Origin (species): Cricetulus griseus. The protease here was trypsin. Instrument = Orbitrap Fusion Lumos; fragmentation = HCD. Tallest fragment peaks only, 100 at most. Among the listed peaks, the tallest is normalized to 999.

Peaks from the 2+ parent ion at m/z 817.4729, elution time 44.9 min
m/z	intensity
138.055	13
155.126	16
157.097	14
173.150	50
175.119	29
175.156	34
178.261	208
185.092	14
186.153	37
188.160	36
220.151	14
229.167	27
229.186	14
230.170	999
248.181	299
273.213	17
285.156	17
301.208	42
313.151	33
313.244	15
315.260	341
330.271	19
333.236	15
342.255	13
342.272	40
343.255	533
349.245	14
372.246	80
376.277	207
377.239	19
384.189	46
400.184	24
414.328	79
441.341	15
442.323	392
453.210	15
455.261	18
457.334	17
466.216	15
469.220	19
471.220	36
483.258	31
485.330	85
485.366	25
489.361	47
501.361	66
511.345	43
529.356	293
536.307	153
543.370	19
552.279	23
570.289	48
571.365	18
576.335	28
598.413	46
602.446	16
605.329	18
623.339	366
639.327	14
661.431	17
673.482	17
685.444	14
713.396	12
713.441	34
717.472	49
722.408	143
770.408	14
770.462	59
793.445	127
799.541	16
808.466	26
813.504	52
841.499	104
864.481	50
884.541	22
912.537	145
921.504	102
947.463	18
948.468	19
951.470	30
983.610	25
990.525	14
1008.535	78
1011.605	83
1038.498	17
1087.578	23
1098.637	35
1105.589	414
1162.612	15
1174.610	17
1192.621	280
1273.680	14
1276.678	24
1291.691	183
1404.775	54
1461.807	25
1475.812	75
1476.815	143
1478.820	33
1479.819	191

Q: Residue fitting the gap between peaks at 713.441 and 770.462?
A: The residue matching the gap of 57.021 is glycine (G), residue mass 57.021.

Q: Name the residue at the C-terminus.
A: K, lysine.

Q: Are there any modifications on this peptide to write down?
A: Yep: a TMT 6/10/11-plex tag on the N-terminus, carbamidomethylation on C11 and a TMT 6/10/11-plex tag on K12.

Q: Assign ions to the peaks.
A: y1 +K[TMT6plex] = 376.277, y2 +C[Carbamidomethyl] = 536.307, y3 +S = 623.339, y4 +V = 722.408, y5 +A = 793.445, y6 +A = 864.481, y7 +G = 921.504, y8 +S = 1008.535, y9 +P = 1105.589, y10 +S = 1192.621, y11 +V = 1291.691, b1 +[TMT6plex]-I = 343.255, b2 +V = 442.323, b3 +S = 529.356, b5 +PS = 713.441, b6 +G = 770.462, b7 +A = 841.499, b8 +A = 912.537, b9 +V = 1011.605, b10 +S = 1098.637, y3-H2O = 605.329, y8-H2O = 990.525, y9-H2O = 1087.578, y10-H2O = 1174.610, y11-H2O = 1273.680, b3-H2O = 511.345, a1 = 315.260, a2 = 414.328, a3 = 501.361, a5 = 685.444, a7 = 813.504, a8 = 884.541, a9 = 983.610, precursor-H2O²⁺ = 808.466, internal SP-CO = 157.097, internal SP = 185.092, internal PSGA = 313.151, internal PSGAA = 384.189, internal PSGAAV = 483.258, intact tag = 230.170

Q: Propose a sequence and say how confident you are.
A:
1. [TMT6plex]-IVSPSGAAVSC[Carbamidomethyl]K[TMT6plex] [99%]

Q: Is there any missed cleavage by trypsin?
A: No missed cleavages.

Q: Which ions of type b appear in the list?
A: b1, b2, b3, b5, b6, b7, b8, b9 and b10.